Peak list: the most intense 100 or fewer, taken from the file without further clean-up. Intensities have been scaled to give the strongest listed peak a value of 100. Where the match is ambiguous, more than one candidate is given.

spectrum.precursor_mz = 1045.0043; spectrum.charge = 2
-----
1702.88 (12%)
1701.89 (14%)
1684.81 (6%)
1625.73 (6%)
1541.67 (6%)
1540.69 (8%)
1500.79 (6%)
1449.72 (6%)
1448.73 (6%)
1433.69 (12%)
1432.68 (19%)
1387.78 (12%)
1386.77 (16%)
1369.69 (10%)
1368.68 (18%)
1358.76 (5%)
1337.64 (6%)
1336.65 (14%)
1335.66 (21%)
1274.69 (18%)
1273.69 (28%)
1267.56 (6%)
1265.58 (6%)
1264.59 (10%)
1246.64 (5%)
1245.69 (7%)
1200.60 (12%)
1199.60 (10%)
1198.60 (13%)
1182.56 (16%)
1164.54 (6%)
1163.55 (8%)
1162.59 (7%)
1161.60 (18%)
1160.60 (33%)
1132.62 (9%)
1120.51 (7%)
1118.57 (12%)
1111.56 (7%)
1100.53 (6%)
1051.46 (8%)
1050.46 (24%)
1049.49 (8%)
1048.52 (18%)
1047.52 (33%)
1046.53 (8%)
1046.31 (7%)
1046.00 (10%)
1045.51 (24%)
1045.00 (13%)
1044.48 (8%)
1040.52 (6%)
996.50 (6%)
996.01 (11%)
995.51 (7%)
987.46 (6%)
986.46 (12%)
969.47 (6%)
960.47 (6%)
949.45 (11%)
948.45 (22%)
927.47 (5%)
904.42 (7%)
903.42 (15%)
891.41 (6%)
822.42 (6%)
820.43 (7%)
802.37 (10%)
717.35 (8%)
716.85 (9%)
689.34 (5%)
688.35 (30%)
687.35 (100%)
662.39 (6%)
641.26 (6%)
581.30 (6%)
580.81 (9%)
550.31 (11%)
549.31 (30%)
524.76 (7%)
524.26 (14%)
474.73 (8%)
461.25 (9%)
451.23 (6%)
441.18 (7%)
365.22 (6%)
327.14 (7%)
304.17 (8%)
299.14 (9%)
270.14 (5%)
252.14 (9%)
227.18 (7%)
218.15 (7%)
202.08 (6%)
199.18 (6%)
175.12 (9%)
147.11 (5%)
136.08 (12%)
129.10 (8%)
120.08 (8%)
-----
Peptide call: YYNAEIHSAAFC(+57.02)LPSFAK, high, 99%
Modifications: carbamidomethylation on C12; Calculated mass: 2087.9775 Da; Share of listed intensity explained: 27%; Backbone bonds with an ion: 14 of 17; Neutral mass: 2087.994 Da; Stretches of unproven order: A4-E5, P14-S15
Fragment ions:
y1 147.11
y2 218.15
y3 365.22
y5 549.31
y6 662.39
y7 822.42
y8 969.47
y9 1040.52
y10 1111.56
y11 1198.60
y12 1335.66
y13 1448.73
b2 327.14
b3 441.18
b5 641.26
b7 891.41
b9 1049.49
b10 1120.51
b11 1267.56
b13 1540.69
y1-H2O 129.10
a2 299.14
precursor++ 1045.00
AEIH internal 451.23
imm F 120.08
imm Y 136.08
y5 M+1 550.31
precursor++ M+1 1045.51
precursor++ M+2 1046.00
y11 M+1 1199.60
y11 M+2 1200.60
y13 M+1 1449.72

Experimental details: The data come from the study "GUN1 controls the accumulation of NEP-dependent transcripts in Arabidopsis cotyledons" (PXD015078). Origin (species): Arabidopsis thaliana. Sample conditions: strain: Col-0; genotype: wild type; material: seedlings (cotyledons); treatment: lincomycin; time: 6 days after sowing; extract: soluble protein fraction. enzyme=trypsin. What were the spectra measured on? Q Exactive.